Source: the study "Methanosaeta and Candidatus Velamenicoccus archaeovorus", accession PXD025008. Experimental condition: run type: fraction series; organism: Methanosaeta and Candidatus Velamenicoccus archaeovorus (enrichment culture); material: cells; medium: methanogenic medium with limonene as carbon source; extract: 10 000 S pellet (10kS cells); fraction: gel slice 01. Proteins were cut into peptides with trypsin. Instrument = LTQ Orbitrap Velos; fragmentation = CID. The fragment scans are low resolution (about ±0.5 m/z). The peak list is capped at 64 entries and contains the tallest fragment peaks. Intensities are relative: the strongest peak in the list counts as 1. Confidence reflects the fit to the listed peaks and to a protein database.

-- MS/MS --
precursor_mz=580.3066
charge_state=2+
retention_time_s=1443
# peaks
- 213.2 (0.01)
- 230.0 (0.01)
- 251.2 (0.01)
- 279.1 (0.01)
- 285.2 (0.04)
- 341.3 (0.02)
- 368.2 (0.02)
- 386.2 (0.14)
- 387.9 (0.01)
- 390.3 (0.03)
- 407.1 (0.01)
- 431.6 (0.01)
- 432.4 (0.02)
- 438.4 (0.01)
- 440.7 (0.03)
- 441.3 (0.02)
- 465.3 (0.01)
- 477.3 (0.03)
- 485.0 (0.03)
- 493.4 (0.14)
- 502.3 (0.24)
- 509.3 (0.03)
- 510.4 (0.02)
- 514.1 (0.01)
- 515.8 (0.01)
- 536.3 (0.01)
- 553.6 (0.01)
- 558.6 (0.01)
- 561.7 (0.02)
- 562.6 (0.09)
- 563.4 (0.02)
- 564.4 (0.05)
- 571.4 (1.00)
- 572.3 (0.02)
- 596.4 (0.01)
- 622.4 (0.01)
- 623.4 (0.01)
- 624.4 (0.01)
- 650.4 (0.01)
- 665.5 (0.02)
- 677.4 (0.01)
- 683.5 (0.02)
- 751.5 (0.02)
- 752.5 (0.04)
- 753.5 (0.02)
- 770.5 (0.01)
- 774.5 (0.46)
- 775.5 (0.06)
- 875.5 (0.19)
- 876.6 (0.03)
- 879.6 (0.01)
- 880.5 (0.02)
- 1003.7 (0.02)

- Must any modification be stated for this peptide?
  No, none to report.

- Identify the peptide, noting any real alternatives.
  GVQTPLSSSAGR (very high)

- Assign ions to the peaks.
  386.2  b4
390.3  y4
477.3  y5
493.4  y10-H2O^2
502.3  y10^2
564.4  y6
571.4  precursor-H2O^2
683.5  b7
752.5  b8-H2O
774.5  y8
775.5  y8 isotope
875.5  y9
876.6  y9 isotope

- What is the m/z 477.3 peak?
  m/z 477.3 = y5; the last 5 residues (SSAGR), charge 1+.

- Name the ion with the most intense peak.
  m/z 571.4 is identified as precursor-H2O^2, representing the whole peptide after loss of water.